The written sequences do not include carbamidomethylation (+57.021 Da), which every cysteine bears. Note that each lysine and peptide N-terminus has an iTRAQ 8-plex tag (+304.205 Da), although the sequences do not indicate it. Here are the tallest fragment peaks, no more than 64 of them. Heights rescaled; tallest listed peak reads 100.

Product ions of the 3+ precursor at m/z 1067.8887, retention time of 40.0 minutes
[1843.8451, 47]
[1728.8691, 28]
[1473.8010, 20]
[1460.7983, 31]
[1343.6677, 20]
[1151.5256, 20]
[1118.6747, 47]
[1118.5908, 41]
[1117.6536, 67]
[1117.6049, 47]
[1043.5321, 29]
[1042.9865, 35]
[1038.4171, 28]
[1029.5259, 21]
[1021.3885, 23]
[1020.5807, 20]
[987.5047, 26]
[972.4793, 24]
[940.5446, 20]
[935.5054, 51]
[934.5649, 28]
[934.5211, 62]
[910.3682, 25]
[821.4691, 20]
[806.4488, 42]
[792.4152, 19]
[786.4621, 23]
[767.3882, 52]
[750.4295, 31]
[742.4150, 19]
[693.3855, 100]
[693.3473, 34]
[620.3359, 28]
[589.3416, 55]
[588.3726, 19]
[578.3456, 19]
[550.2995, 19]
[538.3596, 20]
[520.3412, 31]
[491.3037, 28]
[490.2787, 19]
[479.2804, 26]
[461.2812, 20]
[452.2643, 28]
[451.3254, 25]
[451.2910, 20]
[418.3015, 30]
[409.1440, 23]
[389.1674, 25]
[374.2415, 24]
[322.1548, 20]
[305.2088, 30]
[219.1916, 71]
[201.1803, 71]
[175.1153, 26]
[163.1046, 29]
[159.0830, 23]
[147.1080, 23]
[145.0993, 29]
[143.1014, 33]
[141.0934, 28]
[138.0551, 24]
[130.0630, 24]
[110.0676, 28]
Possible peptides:
1. SSVDIQPEWNMHDQIPFSTFSK, probability 99%
Modified residues: only the fixed ones
Molecular formula: C130[13C]14H217N35[15N]2O43S
Mass error: +11.9 ppm
Matched intensity: 29%
Backbone bonds with an ion: 12 of 21
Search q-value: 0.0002
Protein match: Eukaryotic translation initiation factor 3 subunit D (Ahy_A10g051089, A0A444WYH7)
Position in protein: 161-182
Organism: Arachis hypogaea
Peak annotations:
| m/z | ion |
|---|---|
| 451.33 | y1 |
| 538.36 | y2 |
| 786.46 | y4 |
| 1020.58 | y6 |
| 1117.60 | y7 |
| 1473.80 | y10 |
| 479.28 | b2 |
| 578.35 | b3 |
| 693.39 | b4 |
| 806.45 | b5 |
| 934.52 | b6 |
| 1728.87 | b12 |
| 1843.85 | b13 |
| 1042.99 | b15^2 |
| 520.34 | y2-18 |
| 550.30 | y7-18^2 |
| 451.29 | a2 |

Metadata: Source species: Arachis hypogaea. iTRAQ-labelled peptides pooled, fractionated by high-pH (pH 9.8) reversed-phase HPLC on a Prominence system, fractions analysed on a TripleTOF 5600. Sample conditions: run type: fraction series; material: shell; extract: high-pH reversed-phase peptide fraction; itraq channels: mixed treatment conditions. Proteolysis was carried out with trypsin. What were the spectra measured on? TripleTOF 5600.